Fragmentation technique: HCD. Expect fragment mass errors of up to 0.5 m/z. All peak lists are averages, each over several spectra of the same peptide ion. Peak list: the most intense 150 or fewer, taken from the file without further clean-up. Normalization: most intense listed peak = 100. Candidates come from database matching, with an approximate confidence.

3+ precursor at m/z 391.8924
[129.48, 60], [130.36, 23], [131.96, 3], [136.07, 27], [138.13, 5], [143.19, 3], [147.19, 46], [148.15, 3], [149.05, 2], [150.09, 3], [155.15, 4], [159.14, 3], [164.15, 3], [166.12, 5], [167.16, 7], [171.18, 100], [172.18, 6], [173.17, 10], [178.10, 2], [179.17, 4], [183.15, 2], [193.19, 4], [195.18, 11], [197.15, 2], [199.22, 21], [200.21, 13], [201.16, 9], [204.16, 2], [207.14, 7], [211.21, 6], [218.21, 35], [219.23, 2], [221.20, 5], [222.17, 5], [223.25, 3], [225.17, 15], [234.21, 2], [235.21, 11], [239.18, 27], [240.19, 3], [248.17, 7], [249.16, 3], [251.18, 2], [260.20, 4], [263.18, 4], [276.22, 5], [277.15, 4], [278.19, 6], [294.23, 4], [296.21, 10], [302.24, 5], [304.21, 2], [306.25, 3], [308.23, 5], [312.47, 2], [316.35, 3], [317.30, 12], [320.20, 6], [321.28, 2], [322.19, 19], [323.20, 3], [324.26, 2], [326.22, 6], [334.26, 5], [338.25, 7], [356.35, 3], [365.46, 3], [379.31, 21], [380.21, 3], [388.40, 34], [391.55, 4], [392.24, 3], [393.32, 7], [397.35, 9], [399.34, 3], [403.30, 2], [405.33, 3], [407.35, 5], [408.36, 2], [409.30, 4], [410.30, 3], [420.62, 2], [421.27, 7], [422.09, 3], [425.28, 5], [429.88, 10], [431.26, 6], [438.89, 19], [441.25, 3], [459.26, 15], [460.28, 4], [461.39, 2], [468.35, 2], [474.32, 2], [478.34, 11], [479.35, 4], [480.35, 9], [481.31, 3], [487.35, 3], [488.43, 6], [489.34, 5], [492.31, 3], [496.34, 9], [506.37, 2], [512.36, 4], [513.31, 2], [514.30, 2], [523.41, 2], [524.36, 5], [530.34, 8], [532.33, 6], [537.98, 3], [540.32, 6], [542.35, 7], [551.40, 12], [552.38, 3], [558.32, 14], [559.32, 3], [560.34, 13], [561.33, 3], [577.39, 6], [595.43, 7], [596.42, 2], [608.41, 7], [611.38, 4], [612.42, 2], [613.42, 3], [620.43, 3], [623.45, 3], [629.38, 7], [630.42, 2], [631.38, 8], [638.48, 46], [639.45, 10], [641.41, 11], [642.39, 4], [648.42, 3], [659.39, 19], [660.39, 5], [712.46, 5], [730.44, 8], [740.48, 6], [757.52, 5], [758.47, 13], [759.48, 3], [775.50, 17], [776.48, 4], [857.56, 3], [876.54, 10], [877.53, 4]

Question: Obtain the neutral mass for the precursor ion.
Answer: Multiplying (m/z − 1.00728) by 3 gives a neutral mass of 1172.655 Da.

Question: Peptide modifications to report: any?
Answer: No reportable modification.

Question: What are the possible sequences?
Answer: VVVTHSAYVAK
Assignment confidence: confident, 99%

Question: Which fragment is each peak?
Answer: a2 171.18, y1 147.19, y6 638.48, y2 218.21, y7²⁺ 388.40, immonium Y 136.07, y7-H2O²⁺ 379.31, b2 199.22, y8²⁺ 438.89, y7 775.50, y7-NH3 758.47, y3 317.30, y5 551.40, y6+i 639.45, y8 876.54, y4 480.35, y7+i 776.48, y8+i 877.53, y5+i 552.38, b4 399.34, y7-NH3+i 759.48, b6 623.45, y4+i 481.31, b8 857.56

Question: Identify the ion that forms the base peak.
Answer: Peak m/z 171.18 -> a2: the first 2 residues (VV), charge 1+, minus CO.

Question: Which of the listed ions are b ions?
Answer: b2, b4, b6 and b8.

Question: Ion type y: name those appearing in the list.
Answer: y1, y2, y3, y4, y5, y6, y7 and y8.

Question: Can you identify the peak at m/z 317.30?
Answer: The ion observed at m/z 317.30 is y3. It represents the last 3 residues (VAK), charge 1+.